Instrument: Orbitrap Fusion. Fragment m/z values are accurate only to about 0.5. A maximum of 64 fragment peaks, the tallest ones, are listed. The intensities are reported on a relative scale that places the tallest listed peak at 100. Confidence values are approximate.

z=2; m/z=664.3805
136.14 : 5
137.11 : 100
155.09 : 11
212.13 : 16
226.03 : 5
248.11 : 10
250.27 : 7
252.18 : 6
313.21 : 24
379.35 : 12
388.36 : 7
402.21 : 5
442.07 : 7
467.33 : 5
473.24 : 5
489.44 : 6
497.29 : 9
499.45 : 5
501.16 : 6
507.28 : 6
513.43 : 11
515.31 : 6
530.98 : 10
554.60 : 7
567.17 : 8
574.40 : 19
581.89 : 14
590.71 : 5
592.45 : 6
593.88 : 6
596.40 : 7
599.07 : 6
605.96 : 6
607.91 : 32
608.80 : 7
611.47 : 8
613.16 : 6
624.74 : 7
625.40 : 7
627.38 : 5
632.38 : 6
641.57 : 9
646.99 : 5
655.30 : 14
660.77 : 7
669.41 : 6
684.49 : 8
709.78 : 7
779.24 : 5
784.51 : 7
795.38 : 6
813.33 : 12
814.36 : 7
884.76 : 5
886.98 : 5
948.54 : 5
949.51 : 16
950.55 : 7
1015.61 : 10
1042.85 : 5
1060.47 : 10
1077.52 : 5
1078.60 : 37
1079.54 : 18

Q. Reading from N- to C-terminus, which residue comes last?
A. Lysine, i.e. K.

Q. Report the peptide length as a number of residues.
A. Length: 11 residues.

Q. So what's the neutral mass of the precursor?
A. From (m/z − 1.00728) × 2 we get 1326.746 Da.

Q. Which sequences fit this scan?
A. LK[Label:13C(6)15N(2)]EK[Label:13C(6)15N(2)]EELETGK[Label:13C(6)15N(2)]
Confidence: 99%

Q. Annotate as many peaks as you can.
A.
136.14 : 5 [?]
137.11 : 100 [y1-H2O]
155.09 : 11 [y1]
212.13 : 16 [y2]
226.03 : 5 [?]
248.11 : 10 [?]
250.27 : 7 [b2]
252.18 : 6 [?]
313.21 : 24 [y3]
379.35 : 12 [b3]
388.36 : 7 [?]
402.21 : 5 [?]
442.07 : 7 [?]
467.33 : 5 [?]
473.24 : 5 [?]
489.44 : 6 [?]
497.29 : 9 [b4-H2O]
499.45 : 5 [?]
501.16 : 6 [?]
507.28 : 6 [?]
513.43 : 11 [?]
515.31 : 6 [b4]
530.98 : 10 [y9-H2O²⁺]
554.60 : 7 [?]
567.17 : 8 [?]
574.40 : 19 [?]
581.89 : 14 [?]
590.71 : 5 [?]
592.45 : 6 [?]
593.88 : 6 [?]
596.40 : 7 [?]
599.07 : 6 [?]
605.96 : 6 [?]
607.91 : 32 [y10²⁺]
608.80 : 7 [?]
611.47 : 8 [?]
613.16 : 6 [?]
624.74 : 7 [?]
625.40 : 7 [?]
627.38 : 5 [b5-NH3]
632.38 : 6 [?]
641.57 : 9 [?]
646.99 : 5 [?]
655.30 : 14 [p-H2O²⁺]
660.77 : 7 [?]
669.41 : 6 [?]
684.49 : 8 [y6]
709.78 : 7 [?]
779.24 : 5 [?]
784.51 : 7 [?]
795.38 : 6 [y7-H2O]
813.33 : 12 [y7]
814.36 : 7 [y7 iso1]
884.76 : 5 [?]
886.98 : 5 [?]
948.54 : 5 [?]
949.51 : 16 [y8]
950.55 : 7 [y8 iso1]
1015.61 : 10 [b8]
1042.85 : 5 [?]
1060.47 : 10 [y9-H2O]
1077.52 : 5 [?]
1078.60 : 37 [y9]
1079.54 : 18 [y9 iso1]

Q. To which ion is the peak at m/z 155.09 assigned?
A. m/z: 155.09 | Ion: y1 | Description: the last residue (K), charge 1+

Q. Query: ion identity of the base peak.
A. The ion observed at m/z 137.11 is y1-H2O. It represents the last residue (K), charge 1+ after loss of water.

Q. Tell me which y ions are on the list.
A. y1, y2, y3, y6, y7, y8, y9 and y10.

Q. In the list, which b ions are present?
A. b2, b3, b4 and b8.